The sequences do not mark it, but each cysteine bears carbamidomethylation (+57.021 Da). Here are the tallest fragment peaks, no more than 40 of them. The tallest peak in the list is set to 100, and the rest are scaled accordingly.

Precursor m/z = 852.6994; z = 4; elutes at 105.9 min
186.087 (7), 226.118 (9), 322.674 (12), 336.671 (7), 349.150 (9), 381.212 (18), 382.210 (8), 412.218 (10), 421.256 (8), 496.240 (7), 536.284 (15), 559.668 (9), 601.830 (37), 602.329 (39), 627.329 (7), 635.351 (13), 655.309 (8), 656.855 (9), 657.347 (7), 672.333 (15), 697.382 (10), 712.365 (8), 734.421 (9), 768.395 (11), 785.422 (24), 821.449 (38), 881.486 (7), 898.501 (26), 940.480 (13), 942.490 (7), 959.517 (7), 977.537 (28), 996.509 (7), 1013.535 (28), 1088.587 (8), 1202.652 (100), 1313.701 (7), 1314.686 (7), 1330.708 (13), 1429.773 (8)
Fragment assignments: 421.256 is y3 +FVR, 536.284 is y4 +D, 635.351 is y5 +V, 734.421 is y6 +V, 821.449 is y7 +S, 977.537 is y9 +GV, 1202.652 is y11 +PQ, 601.830 is y11++, 1330.708 is y12 +Q, 1429.773 is y13 +V, 959.517 is y9-H2O, 1088.587 is y10-NH3, 1313.701 is y12-NH3, 656.855 is y12-H2O++, 657.347 is y12-NH3++, 186.087 is internal GQ, 226.118 is internal QP, 349.150 is internal GQY, 382.210 is internal PQGV, 602.329 is y11++ isotope
Peptide call: (+42.01)-M(+15.99)LSQPYLLDPSITLGQYVQPQGVSVVDFVR (good, 90%)
Formula: C155H243N37O47S | Mass error: +5.9 ppm | Bond coverage: 9 of 29 | Protein: Elongation factor Ts, mitochondrial (TSFM, P43897) | Position in protein: 283-312 | Taxon: Homo sapiens | Stretches of unproven order: M1-Y17, P20-Q21, G22-V23, F28-R30

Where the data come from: The sample was taken from Homo sapiens. Sample conditions: strain: NB4; material: cells; medium: RPMI-1640; method: label-free nanoLC-MS/MS, Q Exactive, Top10 HCD. The proteins underwent trypsin digestion. Fragment ions were generated by HCD.